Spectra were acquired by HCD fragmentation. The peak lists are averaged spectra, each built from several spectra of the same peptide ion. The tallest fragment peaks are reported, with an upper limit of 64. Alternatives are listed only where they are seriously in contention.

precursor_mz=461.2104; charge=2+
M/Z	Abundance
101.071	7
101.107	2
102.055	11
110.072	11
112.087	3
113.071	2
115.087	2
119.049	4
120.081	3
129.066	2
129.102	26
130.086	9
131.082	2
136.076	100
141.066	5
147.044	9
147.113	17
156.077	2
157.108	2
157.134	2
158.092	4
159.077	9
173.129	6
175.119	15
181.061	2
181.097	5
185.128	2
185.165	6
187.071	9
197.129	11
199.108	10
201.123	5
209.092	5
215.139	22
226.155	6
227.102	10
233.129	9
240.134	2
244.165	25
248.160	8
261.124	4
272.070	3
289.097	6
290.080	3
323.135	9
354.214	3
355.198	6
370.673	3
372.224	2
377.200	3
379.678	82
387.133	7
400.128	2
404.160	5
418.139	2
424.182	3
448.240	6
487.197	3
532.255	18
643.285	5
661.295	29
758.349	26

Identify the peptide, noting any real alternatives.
{"YPEC[+57.0215]QPK": 0.99}

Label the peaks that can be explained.
101.071,imm. Q
101.107,imm. K
102.055,imm. E
129.102,y1-H2O
130.086,y1-NH3
136.076,imm. Y
147.113,y1
199.108,internal PE-CO
209.092,internal PE-H2O
226.155,y2-H2O
227.102,internal PE
233.129,a2
244.165,y2
261.124,b2
272.070,internal EC[+57.0215]-H2O
289.097,internal C[+57.0215]Q
290.080,internal EC[+57.0215]
354.214,y3-H2O
355.198,y3-NH3
370.673,y6-H2O(2+)
372.224,y3
379.678,y6(2+)
387.133,internal PEC[+57.0215]
400.128,internal EC[+57.0215]Q-H2O
418.139,internal EC[+57.0215]Q
532.255,y4
643.285,y5-H2O
661.295,y5
758.349,y6

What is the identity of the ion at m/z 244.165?
m/z 244.165 = y2; the last 2 residues (PK), charge 1+.